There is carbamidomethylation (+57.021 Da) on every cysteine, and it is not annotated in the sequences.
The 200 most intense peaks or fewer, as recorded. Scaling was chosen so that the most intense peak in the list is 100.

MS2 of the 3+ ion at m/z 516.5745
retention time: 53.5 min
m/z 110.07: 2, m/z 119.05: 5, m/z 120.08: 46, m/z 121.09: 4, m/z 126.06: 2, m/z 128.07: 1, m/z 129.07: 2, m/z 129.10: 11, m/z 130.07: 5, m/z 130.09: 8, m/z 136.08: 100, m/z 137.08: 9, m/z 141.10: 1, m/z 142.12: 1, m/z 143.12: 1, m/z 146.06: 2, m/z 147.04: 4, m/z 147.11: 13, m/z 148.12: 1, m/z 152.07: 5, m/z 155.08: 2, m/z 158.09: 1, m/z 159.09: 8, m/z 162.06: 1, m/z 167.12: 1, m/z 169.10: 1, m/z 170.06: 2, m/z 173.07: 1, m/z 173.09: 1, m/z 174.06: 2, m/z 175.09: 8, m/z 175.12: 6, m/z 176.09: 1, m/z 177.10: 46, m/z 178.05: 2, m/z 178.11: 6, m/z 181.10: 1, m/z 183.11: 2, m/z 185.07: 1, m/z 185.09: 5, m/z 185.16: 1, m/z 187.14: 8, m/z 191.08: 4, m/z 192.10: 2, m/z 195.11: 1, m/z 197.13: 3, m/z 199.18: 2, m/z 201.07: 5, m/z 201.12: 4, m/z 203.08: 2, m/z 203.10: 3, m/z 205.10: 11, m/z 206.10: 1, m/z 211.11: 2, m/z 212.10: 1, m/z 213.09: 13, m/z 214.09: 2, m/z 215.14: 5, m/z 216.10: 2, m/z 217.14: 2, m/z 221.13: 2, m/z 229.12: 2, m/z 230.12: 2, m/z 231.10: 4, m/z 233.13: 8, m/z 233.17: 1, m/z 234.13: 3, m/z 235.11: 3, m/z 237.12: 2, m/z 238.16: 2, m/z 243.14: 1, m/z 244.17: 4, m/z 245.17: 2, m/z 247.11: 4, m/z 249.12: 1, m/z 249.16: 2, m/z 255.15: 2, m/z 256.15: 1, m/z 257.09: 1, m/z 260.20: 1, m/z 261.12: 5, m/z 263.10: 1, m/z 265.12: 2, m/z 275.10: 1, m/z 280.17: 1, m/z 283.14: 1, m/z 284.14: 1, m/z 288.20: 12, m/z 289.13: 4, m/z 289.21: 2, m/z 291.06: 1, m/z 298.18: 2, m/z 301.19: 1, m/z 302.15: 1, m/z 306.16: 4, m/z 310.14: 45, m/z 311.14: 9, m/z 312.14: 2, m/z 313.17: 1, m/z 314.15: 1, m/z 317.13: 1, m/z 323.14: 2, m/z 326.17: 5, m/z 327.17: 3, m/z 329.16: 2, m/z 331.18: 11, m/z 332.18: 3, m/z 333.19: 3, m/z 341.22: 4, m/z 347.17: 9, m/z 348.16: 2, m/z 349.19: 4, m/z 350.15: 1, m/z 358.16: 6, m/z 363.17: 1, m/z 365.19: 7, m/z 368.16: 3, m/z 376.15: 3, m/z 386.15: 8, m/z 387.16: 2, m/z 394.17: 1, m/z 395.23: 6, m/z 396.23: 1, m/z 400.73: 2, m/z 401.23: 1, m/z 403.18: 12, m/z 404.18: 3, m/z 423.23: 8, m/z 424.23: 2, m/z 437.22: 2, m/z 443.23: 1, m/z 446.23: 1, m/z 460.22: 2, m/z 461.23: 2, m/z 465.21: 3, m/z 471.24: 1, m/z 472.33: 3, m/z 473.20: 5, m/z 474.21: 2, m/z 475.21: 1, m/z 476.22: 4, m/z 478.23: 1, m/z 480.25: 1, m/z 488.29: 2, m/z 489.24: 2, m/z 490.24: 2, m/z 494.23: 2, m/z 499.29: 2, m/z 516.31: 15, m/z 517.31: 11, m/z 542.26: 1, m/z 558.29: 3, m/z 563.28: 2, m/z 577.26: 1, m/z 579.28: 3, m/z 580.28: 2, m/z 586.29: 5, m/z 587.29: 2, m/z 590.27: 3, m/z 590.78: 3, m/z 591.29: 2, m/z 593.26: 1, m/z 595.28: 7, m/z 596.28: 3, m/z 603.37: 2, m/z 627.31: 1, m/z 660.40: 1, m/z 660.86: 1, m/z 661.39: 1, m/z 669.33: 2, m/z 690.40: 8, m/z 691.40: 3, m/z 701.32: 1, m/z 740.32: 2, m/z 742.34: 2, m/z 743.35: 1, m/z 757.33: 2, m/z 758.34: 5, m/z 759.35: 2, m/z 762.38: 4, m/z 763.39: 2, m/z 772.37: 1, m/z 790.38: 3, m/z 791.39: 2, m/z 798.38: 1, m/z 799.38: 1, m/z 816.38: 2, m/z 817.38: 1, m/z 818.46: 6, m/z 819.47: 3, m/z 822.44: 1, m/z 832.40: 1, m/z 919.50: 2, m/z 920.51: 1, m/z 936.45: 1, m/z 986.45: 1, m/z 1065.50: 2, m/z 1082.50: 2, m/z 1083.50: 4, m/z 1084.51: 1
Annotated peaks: 147.11 = y1 +K, 365.19 = y2 +W[+31.9898], 494.23 = y3 +E, 595.28 = y4 +T, 758.34 = y5 +Y, 986.45 = y7 +DI, 1083.50 = y8 +P, 542.26 = y8 2+, 590.78 = y9 2+ +P, 205.10 = b2 +GF, 368.16 = b3 +Y, 465.21 = b4 +P, 790.38 = b7 +PDI, 129.10 = y1-H2O, 130.09 = y1-NH3, 347.17 = y2-H2O, 476.22 = y3-H2O, 577.26 = y4-H2O, 289.13 = y4-H2O 2+, 740.32 = y5-H2O, 1065.50 = y8-H2O, 350.15 = b3-H2O, 772.37 = b7-H2O, 177.10 = a2, 437.22 = a4, 762.38 = a7, 167.12 = int. PP-CO, 185.09 = int. PD-CO, 195.11 = int. PP, 201.12 = int. DI-CO, 203.10 = int. TE-CO, 213.09 = int. PD, 229.12 = int. DI, 231.10 = int. TE, 233.13 = int. YP-CO, 237.12 = int. YT-CO, 247.11 = int. YT-H2O, 261.12 = int. YP, 265.12 = int. YT, 283.14 = int. FY-CO, 310.14 = int. PPD, 311.14 = int. FY, 326.17 = int. PDI, 376.15 = int. YTE-H2O, 394.17 = int. YTE, 423.23 = int. PPDI, 473.20 = int. YPPD, 489.24 = int. PDIY, 586.29 = int. PPDIY, 120.08 = imm(F), 136.08 = imm(Y), 159.09 = imm(W), 121.09 = imm(F) M+1, 137.08 = imm(Y) M+1, 148.12 = y1 M+1, 178.11 = a2 M+1, 206.10 = b2 M+1, 214.09 = int. PD M+1, 312.14 = int. FY M+1, 424.23 = int. PPDI M+1, 474.21 = int. YPPD M+1, 475.21 = int. YPPD M+2, 587.29 = int. PPDIY M+1, 591.29 = y9 2+ M+1, 596.28 = y4 M+1, 759.35 = y5 M+1, 763.39 = a7 M+1, 791.39 = b7 M+1, 1084.51 = y8 M+1
Peptide call: GFYPPDIYTEW[+31.9898]K
How sure: very likely, 90%
Modifications: dioxidation on W11
Chemical formula: C75H98N14O22
Error: +2.4 ppm
Bond coverage: 9 of 11
Observed mass: 1546.702 Da
Residues whose order the peaks leave open: G1-F2, D6-I7

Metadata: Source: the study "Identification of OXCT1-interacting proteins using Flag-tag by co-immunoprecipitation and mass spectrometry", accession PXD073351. Species sampled: Homo sapiens. Recorded for this sample: strain: Huh7; material: cells; extract: Flag immunoprecipitate, in-gel trypsin digest. Digested with trypsin. Instrument: Q Exactive HF-X (fragmentation by HCD).